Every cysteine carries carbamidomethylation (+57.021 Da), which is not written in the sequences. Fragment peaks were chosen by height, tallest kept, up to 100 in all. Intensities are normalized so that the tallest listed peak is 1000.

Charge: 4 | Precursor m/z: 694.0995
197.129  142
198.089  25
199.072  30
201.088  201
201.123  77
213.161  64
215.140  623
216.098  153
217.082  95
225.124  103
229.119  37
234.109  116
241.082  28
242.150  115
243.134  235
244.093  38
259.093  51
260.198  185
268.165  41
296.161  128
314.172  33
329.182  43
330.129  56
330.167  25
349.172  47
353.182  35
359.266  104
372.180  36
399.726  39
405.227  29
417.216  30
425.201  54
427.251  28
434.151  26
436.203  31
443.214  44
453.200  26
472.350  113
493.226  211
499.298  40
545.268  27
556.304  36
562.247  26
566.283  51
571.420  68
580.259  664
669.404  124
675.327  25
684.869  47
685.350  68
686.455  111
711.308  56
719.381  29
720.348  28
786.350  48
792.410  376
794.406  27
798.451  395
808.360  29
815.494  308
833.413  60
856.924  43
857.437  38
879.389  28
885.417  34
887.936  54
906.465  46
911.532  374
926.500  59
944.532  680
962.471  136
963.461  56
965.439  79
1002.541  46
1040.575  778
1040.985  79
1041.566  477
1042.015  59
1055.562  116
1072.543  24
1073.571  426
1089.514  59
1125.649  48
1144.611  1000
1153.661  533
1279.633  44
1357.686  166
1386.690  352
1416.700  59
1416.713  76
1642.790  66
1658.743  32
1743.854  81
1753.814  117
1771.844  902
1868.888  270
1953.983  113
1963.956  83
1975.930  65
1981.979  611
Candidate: LPGHAGSVNEVAFHPEEPIVLSGSSDK
Certainty: 99%
Close rivals: -
PTMs: none; Intensity explained: 32%; Observed mass: 2772.369 Da
Explained peaks: 198.089 = internal AGS-H2O, 216.098 = internal AGS, 268.165 = b3, 349.172 = y3, 405.227 = b4, 417.216 = b9++, 436.203 = y4, 453.200 = internal PEEP, 493.226 = y5, 562.247 = y6-H2O, 566.283 = internal PEEPI, 580.259 = y6, 675.327 = y7-H2O, 719.381 = b8, 792.410 = y8, 833.413 = b9, 856.924 = y16++, 906.465 = y17++, 962.471 = b10, 1002.541 = y10, 1279.633 = b13, 1357.686 = y13, 1416.700 = b14, 1642.790 = b16, 1743.854 = a17, 1753.814 = b17-H2O, 1771.844 = b17, 1868.888 = b18, 1953.983 = a19, 1963.956 = b19-H2O, 1981.979 = b19

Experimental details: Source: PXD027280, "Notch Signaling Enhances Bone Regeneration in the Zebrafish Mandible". The sample was taken from Danio rerio. Recorded for this sample: material: regenerating mandible tissue. Digestion enzyme: trypsin. MS/MS acquired on Q Exactive HF. Where isotope peaks gave a fragment's charge, it was converted to its singly charged m/z.